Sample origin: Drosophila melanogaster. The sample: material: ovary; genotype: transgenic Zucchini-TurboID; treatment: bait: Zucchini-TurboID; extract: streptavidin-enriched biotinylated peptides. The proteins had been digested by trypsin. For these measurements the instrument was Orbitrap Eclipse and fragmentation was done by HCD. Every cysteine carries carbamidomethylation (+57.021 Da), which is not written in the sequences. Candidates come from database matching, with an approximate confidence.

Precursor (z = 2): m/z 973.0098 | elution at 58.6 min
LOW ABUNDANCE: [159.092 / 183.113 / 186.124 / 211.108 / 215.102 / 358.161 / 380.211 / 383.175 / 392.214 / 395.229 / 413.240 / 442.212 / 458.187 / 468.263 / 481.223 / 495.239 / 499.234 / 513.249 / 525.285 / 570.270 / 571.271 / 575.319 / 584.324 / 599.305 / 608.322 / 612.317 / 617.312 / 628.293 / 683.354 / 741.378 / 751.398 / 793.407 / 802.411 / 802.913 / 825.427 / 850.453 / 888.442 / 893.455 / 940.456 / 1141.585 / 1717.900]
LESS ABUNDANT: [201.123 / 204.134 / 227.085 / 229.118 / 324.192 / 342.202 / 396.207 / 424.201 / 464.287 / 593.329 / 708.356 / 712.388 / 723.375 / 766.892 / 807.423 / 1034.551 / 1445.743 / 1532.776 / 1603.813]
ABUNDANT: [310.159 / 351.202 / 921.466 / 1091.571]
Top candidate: EVLASK(+226.08)GINVDELFGK
Certainty: fairly high, 90%
Next best: nothing close
Modifications: biotinylation on K6
Precursor mass error: +1.2 ppm
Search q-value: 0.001
Protein: Diamond (dind, E2QCZ3)
Position in protein: 491-506
Protein's organism: Drosophila melanogaster
Fragment annotation: 204.134: y2+ +GK; 351.202: y3+ +F; 464.287: y4+ +L; 593.329: y5+ +E; 708.356: y6+ +D; 807.423: y7+ +V; 921.466: y8+ +N; 1034.551: y9+ +I; 1091.571: y10+ +G; 1445.743: y11+ +K(+226.08); 723.375: y11++; 1532.776: y12+ +S; 766.892: y12++; 1603.813: y13+ +A; 802.411: y13++; 229.118: b2+ +EV; 342.202: b3+ +L; 413.240: b4+ +A; 186.124: y2-H2O+; 575.319: y5-H2O+; 793.407: y13-H2O++; 211.108: b2-H2O+; 324.192: b3-H2O+; 395.229: b4-H2O+; 893.455: b7-H2O+; 201.123: a2+; 215.102: int VD; 358.161: int DEL; 424.201: int SK(+226.08)-H2O; 442.212: int SK(+226.08); 458.187: int NVDE; 481.223: int SK(+226.08)G-H2O; 495.239: int ASK(+226.08)-H2O; 499.234: int SK(+226.08)G; 513.249: int ASK(+226.08); 525.285: int K(+226.08)GI; 570.270: int ASK(+226.08)G; 612.317: int SK(+226.08)GI; 802.913: y13++ isotope